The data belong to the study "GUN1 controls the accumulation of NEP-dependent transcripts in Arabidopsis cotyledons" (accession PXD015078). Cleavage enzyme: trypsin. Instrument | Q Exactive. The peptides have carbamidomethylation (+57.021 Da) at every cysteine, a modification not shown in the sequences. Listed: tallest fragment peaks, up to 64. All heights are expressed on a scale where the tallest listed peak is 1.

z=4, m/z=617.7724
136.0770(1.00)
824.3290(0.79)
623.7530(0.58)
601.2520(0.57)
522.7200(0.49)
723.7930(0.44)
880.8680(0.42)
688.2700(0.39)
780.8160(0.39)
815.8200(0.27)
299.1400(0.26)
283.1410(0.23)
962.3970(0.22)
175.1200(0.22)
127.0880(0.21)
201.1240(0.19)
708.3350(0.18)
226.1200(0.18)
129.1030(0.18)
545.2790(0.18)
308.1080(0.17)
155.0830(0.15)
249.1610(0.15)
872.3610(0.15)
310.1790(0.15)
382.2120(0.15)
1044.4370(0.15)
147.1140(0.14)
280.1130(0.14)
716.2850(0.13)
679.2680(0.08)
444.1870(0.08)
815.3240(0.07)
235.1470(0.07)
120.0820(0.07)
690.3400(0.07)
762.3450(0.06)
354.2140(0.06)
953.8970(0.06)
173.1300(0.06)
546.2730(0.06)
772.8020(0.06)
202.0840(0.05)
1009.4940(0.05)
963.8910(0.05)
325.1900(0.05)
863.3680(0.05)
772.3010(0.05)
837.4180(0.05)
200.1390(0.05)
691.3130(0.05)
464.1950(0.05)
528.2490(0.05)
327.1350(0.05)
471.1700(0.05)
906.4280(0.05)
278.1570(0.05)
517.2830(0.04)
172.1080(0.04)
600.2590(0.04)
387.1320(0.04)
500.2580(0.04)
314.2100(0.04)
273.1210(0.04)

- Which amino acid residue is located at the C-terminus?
  Arginine, symbol R.

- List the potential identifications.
  GPQVYYLSNAESDGRDDHCER (prob. 99%)

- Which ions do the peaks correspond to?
  - a2, 127.0880
- Y immonium, 136.0770
- b2, 155.0830
- int. LS-CO, 173.1300
- y1, 175.1200
- int. LS, 201.1240
- int. SN, 202.0840
- int. PQ, 226.1200
- int. SNA, 273.1210
- b3, 283.1410
- int. YY-CO, 299.1400
- int. PQV, 325.1900
- int. YY, 327.1350
- a4, 354.2140
- b4, 382.2120
- int. DGRD, 444.1870
- y3, 464.1950
- a5, 517.2830
- y8^2, 522.7200
- b5-NH3, 528.2490
- b5, 545.2790
- y4, 601.2520
- y10^2, 623.7530
- y11-H2O^2, 679.2680
- y11^2, 688.2700
- b6-H2O, 690.3400
- b6-NH3, 691.3130
- b6, 708.3350
- y5, 716.2850
- y12^2, 723.7930
- y13-NH3^2, 772.3010
- y13-NH3^2 M+1, 772.8020
- y13^2, 780.8160
- y14-H2O^2, 815.3240
- y14-NH3^2, 815.8200
- y14^2, 824.3290
- y15-NH3^2, 872.3610
- y15^2, 880.8680
- y16-NH3^2, 953.8970
- y16^2, 962.3970
- y8, 1044.4370

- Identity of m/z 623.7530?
  That's y10^2 at m/z 623.7530, in other words the last 10 residues (SDGRDDHCER), charge 2+.